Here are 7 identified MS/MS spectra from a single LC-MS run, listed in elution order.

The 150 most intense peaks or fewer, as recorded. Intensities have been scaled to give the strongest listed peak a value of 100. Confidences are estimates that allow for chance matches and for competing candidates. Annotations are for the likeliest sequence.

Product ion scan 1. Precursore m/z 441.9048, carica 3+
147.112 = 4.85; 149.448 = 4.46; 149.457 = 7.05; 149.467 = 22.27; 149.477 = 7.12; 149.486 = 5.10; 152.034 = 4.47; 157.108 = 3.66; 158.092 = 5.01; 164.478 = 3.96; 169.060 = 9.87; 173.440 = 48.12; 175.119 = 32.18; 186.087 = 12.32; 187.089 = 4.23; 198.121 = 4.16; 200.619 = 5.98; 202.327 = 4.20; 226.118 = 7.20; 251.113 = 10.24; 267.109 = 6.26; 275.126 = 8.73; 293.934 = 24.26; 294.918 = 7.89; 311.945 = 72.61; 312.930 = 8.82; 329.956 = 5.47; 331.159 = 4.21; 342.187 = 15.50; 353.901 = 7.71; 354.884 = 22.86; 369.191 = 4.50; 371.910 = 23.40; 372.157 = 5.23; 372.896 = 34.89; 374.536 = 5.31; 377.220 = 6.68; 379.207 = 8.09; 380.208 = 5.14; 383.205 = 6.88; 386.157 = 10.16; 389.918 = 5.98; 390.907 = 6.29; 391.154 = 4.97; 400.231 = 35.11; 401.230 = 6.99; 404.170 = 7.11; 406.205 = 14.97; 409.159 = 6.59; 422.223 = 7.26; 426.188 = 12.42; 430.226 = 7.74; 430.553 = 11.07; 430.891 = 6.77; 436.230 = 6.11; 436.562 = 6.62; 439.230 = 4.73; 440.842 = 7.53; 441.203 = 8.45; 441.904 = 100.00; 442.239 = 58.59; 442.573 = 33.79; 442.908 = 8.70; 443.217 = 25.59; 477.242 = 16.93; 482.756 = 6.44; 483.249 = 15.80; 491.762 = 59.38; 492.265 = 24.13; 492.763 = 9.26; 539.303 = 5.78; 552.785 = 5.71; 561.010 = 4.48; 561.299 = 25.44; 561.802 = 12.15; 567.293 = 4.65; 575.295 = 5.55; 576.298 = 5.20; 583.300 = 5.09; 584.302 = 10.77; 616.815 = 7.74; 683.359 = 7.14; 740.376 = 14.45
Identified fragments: y1 at 175.12 | y3 at 400.23 | y3++ at 200.62 | y7++ at 379.21 | y9++ at 491.76 | b2 at 186.09 | b3 at 342.19 | b11++ at 575.30 | y1-H2O at 157.11 | y3-NH3 at 383.21 | y4-NH3 at 539.30 | y6-NH3 at 683.36 | y7-NH3 at 740.38 | y9-H2O++ at 482.76 | y9-NH3++ at 483.25 | y10-NH3++ at 561.30 | b2-NH3 at 169.06 | a2 at 158.09 | parent-NH3+++ at 436.23 | parent+++ at 441.90 | b2 isotope at 187.09 | y3 isotope at 401.23 | parent-NH3+++ isotope at 436.56 | parent+++ isotope at 442.24 | parent+++ 2nd isotope at 442.57 | parent+++ 3rd isotope at 442.91 | y9++ isotope at 492.27 | y9++ 2nd isotope at 492.76 | y10-NH3++ isotope at 561.80
Rank 1: GQRPQGGSRPQR
How sure: probable, 90%

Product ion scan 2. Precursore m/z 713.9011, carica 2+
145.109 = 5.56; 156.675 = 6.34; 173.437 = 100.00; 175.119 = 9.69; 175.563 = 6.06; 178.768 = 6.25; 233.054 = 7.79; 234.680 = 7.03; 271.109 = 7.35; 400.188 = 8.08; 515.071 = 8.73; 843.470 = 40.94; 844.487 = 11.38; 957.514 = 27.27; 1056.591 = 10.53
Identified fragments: y1 at 175.12 | y8 at 843.47 | y9 at 957.51 | y10 at 1056.59
Rank 1: LEKVNPAGSIKDR
How sure: probable, 90%

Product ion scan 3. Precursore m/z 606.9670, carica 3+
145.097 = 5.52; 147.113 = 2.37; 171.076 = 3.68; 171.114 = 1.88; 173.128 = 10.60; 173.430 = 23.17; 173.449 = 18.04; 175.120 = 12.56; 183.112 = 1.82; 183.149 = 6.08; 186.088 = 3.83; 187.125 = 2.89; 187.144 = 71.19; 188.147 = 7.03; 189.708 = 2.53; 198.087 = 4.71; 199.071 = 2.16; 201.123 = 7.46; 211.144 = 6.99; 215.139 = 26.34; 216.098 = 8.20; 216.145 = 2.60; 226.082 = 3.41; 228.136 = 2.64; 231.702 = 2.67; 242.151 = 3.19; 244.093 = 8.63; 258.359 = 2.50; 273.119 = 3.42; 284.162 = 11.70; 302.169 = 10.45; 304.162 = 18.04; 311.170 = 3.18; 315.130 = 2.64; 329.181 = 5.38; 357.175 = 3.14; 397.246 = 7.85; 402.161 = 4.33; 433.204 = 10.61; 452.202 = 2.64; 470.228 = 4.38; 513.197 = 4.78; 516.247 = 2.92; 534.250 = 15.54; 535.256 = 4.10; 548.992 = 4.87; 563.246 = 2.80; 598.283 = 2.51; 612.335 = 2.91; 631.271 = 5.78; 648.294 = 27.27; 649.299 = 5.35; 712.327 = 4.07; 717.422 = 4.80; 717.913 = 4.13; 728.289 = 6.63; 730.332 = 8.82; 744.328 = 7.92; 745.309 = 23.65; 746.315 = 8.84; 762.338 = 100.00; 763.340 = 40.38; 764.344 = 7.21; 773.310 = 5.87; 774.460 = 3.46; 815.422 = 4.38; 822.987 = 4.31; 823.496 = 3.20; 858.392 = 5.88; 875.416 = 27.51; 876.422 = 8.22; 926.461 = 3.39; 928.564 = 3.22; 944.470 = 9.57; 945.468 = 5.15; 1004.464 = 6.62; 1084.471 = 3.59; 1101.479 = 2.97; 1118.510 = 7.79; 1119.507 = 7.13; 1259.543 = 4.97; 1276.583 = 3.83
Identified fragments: y1 at 175.12 | y2 at 304.16 | y3 at 433.20 | y4 at 534.25 | y5 at 648.29 | y6 at 762.34 | y7 at 875.42 | y8 at 1004.46 | y9 at 1118.51 | y11 at 1276.58 | b2 at 215.14 | b3 at 302.17 | b8 at 815.42 | b9 at 944.47 | y4-H2O at 516.25 | y5-NH3 at 631.27 | y6-H2O at 744.33 | y6-NH3 at 745.31 | y7-NH3 at 858.39 | y9-NH3 at 1101.48 | y11-NH3 at 1259.54 | b3-H2O at 284.16 | b4-H2O at 397.25 | b6-H2O at 612.34 | b9-H2O at 926.46 | a2 at 187.14 | int. LS-CO at 173.13 | int. LS-H2O at 183.11 | int. AN at 186.09 | int. QS-H2O at 198.09 | int. LS at 201.12 | int. QS at 216.10 | int. NE-H2O at 226.08 | int. IN at 228.14 | int. LQ at 242.15 | int. NE at 244.09 | int. SAN at 273.12 | int. SLQ-H2O at 311.17 | int. ANE at 315.13 | int. SLQ at 329.18 | int. NEI at 357.18 | int. SANE at 402.16 | a2 isotope at 188.15 | b2 isotope at 216.15 | y4 isotope at 535.26 | y5 isotope at 649.30 | y6-NH3 isotope at 746.32 | y6 isotope at 763.34 | y6 2nd isotope at 764.34 | y7 isotope at 876.42 | b9 isotope at 945.47 | y9 isotope at 1119.51
Rank 1: TLSLQSANEINNTEER
How sure: secure, 99%

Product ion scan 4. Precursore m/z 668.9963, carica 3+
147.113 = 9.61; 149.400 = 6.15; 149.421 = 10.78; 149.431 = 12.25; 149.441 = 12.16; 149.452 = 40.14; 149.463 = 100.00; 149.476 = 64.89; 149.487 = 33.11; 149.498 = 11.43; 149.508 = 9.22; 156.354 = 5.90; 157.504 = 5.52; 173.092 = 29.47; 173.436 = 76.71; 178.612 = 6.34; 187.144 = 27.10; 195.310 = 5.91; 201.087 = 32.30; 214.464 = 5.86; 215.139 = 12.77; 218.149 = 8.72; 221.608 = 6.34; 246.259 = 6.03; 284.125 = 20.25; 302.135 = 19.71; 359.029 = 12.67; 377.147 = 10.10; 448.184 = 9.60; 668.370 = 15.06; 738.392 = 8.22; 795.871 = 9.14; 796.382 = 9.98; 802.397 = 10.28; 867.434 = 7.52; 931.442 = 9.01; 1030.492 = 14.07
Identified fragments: y1 at 147.11 | y2 at 218.15 | y8 at 802.40 | y9 at 931.44 | y10 at 1030.49 | y15++ at 795.87 | b2 at 201.09 | b3 at 302.14 | y8-CH4SO at 738.39 | y9-CH4SO at 867.43 | b3-H2O at 284.13 | a2 at 173.09 | int. FND at 377.15 | int. AFND at 448.18
Rank 1: AETIAFNDLVEHGTM(ox)AAAK
How sure: probable, 90%

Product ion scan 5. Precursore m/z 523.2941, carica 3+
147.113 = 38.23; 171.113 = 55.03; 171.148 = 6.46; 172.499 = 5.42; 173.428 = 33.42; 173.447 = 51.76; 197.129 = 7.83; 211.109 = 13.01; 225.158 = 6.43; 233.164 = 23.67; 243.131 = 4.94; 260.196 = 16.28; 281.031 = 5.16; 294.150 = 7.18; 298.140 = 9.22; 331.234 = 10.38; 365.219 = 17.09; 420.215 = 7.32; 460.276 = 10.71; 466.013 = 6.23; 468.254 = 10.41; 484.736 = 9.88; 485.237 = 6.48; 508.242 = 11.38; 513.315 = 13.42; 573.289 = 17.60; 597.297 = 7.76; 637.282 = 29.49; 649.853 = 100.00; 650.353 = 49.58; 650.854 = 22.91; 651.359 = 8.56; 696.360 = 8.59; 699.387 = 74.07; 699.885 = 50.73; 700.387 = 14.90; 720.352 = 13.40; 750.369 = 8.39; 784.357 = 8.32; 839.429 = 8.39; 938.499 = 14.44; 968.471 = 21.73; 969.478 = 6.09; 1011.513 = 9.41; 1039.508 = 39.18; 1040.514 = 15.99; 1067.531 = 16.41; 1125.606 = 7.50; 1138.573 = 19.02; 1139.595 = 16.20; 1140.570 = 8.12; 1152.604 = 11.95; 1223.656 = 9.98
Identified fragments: y1 at 147.11 | y2 at 260.20 | y3 at 331.23 | y4 at 460.28 | y11++ at 649.85 | y12++ at 699.39 | b2 at 171.11 | int. PRVD at 468.25 | int. PRVDE at 597.30 | y11++ isotope at 650.35 | y11++ 2nd isotope at 650.85 | y11++ 3rd isotope at 651.36 | y12++ isotope at 699.89 | y12++ 2nd isotope at 700.39
Rank 1: AVVPRVDEIEEAIK
How sure: probable, 90%

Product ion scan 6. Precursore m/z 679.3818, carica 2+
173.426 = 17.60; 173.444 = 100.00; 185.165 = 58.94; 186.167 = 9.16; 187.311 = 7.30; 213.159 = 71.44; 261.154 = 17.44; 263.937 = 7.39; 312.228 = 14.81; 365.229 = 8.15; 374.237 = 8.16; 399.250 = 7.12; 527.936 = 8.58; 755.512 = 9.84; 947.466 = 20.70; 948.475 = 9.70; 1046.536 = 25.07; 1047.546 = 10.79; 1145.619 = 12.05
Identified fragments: y2 at 261.15 | y3 at 374.24 | y8 at 947.47 | y9 at 1046.54 | b2 at 213.16 | b3 at 312.23 | a2 at 185.17 | a2 isotope at 186.17 | y8 isotope at 948.48 | y9 isotope at 1047.55
Rank 1: VLVVDESELLNK
How sure: probable, 90%

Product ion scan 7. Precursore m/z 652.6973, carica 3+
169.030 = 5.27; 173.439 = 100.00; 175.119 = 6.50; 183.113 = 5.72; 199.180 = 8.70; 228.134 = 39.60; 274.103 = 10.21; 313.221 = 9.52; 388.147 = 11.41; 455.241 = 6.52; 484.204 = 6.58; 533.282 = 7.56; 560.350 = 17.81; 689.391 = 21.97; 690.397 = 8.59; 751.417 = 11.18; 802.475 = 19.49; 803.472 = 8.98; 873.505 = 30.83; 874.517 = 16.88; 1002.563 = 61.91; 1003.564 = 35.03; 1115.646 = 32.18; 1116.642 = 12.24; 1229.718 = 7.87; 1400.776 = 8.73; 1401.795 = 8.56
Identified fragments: y1 at 175.12 | y5 at 560.35 | y6 at 689.39 | y7 at 802.48 | y8 at 873.51 | y9 at 1002.56 | y10 at 1115.65 | y13 at 1400.78 | y14++ at 751.42 | b3 at 228.13 | int. TGD at 274.10 | int. NTGD at 388.15 | y6 isotope at 690.40 | y7 isotope at 803.47 | y9 isotope at 1003.56 | y10 isotope at 1116.64
Rank 1: GGLINTGDLIEALESGKIR
How sure: secure, 99%

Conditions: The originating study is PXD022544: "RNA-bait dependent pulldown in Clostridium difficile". Sample from Clostridioides difficile 630. Experimental condition: strain: 630; material: cell lysate; extract: RNA-bait pull-down eluate (streptavidin beads). Protein cleavage by trypsin. Spectra were recorded on Orbitrap Fusion using HCD fragmentation.